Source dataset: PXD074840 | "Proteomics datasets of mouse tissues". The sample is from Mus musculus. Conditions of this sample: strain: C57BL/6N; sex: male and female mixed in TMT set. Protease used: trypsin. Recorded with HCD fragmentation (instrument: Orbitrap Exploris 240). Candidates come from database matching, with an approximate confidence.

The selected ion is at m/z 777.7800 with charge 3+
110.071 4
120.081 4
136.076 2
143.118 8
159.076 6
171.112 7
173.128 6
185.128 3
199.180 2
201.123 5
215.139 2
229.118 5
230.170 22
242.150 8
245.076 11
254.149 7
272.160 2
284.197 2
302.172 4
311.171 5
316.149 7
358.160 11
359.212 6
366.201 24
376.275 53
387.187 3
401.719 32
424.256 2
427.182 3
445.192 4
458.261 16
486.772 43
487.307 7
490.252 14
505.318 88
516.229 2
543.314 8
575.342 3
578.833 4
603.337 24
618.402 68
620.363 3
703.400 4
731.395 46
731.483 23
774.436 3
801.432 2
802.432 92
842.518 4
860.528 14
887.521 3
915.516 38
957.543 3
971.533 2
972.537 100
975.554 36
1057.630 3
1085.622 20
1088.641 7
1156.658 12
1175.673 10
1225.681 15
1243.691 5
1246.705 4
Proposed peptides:
* [+229.1629]-EMLQALGLASIDELIEK[+229.1629] (0.99)
Modifications: a TMT 6/10/11-plex tag on the N-terminus and a TMT 6/10/11-plex tag on K17
Formula: C98[13C]8H181N21[15N]2O32S
Bonds covered: 16 of 16
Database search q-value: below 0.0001
From protein: Glycine dehydrogenase (decarboxylating), mitochondrial (Gldc, Q91W43)
Order taken from the database: none
Matched peaks:
972.537 → b7
802.432 → b5
505.318 → y2
618.402 → y3
376.275 → y1
731.395 → b4
915.516 → b6
975.554 → y6
603.337 → b3
731.483 → y4
230.170 → cleaved tag
1085.622 → b8
1225.681 → b10-H2O
860.528 → y5
490.252 → b2
1156.658 → b9
245.076 → internal DE
358.160 → internal IDE
1175.673 → y8
242.150 → internal LQ
143.118 → internal LG-CO
254.149 → internal LAS-H2O
316.149 → internal SID
171.112 → internal LG
487.307 → y2-H2O
1088.641 → y7
359.212 → b1
159.076 → internal AS
173.128 → internal SI-CO
1243.691 → b10
201.123 → internal SI
229.118 → internal ID
1246.705 → y9
703.400 → a4
842.518 → y5-H2O
445.192 → internal SIDE
1057.630 → a8
774.436 → a5
387.187 → internal ASID
887.521 → a6
185.128 → internal AL
957.543 → y6-H2O
575.342 → a3
272.160 → internal LAS
284.197 → internal LGL